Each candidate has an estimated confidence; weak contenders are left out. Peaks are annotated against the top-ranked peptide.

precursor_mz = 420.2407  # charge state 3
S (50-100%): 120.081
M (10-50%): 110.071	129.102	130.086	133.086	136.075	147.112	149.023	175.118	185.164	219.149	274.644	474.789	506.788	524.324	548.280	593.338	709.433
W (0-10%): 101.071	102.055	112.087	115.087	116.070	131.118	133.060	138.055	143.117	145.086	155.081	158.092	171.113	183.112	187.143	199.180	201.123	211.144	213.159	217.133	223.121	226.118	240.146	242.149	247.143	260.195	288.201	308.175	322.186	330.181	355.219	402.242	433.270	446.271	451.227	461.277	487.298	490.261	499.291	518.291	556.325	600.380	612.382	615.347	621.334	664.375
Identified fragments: 175.118 -> y1, 288.201 -> y2, 612.382 -> y5, 709.433 -> y6, 355.219 -> y6++, 433.270 -> y7++, 506.788 -> y8++, 556.325 -> y9++, 247.143 -> b2, 158.092 -> y1-NH3, 474.789 -> y8-CH4SO++, 524.324 -> y9-CH4SO++, 330.181 -> b3-CH4SO, 219.149 -> a2, 101.071 -> Imm-Q, 112.087 -> Imm-R-NH3, 120.081 -> Imm-F
Candidate peptides:
#1 FVM[+15.9949]RPPQVLR - confident
Molecular formula: C57H95N17O13S | Calculated mass: 1257.7016 Da | Precursor mass error: -1.1 ppm | Matched intensity: 47% | Protein match: Eukaryotic translation initiation factor 2 subunit 2 (eIF2beta, P41375) | Protein's organism: Drosophila melanogaster | Order not fixed by the main ion series: P6-V8

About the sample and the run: Sample species: Drosophila melanogaster. The protein sample was treated with trypsin for digestion. Note that the data were acquired on Q Exactive with HCD fragmentation.